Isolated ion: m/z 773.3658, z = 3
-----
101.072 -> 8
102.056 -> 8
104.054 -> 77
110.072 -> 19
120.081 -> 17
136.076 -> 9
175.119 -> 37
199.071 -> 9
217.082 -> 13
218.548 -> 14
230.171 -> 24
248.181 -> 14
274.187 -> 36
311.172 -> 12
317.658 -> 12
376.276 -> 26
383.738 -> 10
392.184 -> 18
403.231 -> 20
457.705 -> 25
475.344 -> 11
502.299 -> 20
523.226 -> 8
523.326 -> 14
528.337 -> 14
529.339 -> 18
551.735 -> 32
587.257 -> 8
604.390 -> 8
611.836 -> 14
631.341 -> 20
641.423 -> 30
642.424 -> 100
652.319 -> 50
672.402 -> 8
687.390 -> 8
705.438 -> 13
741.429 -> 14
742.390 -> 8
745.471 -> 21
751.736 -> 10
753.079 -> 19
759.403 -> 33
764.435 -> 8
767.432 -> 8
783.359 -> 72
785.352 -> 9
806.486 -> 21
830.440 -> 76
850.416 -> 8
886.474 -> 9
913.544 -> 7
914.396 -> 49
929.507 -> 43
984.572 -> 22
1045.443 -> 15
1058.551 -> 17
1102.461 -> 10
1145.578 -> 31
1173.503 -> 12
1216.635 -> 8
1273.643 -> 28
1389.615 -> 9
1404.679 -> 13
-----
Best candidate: (tmt)-TSSM(ox)MMMGASEVAQEVEVR
Confidence: confident, 98%
Modified residues: a TMT 6/10/11-plex tag on the N-terminus and oxidation on M4
Elemental formula: C90[13C]4H161N24[15N]O34S4
Precursor mass error: +5.6 ppm
Intensity explained: 53%
Fragment annotation: 101.072 is Q immonium; 102.056 is E immonium; 104.054 is M immonium; 175.119 is y1+; 199.071 is internal SE-H2O; 217.082 is internal SE; 230.171 is intact tag; 274.187 is y2+; 403.231 is y3+; 502.299 is y4+; 631.341 is y5+; 652.319 is b4+; 759.403 is y6+; 783.359 is b5+; 830.440 is y7+; 914.396 is b6+; 929.507 is y8+; 1045.443 is b7+; 1058.551 is y9+; 1102.461 is b8+; 1145.578 is y10+; 1173.503 is b9+; 1273.643 is y12+; 1404.679 is y13+

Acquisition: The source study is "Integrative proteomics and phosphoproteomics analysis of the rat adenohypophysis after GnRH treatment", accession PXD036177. The sample comes from Rattus norvegicus. Conditions of this sample: material: adenohypophysis; multiplexed conditions: negative control and GnRH (gonadorelin) treated. Digestion: trypsin. MS instrument: Q Exactive HF | fragmentation: HCD.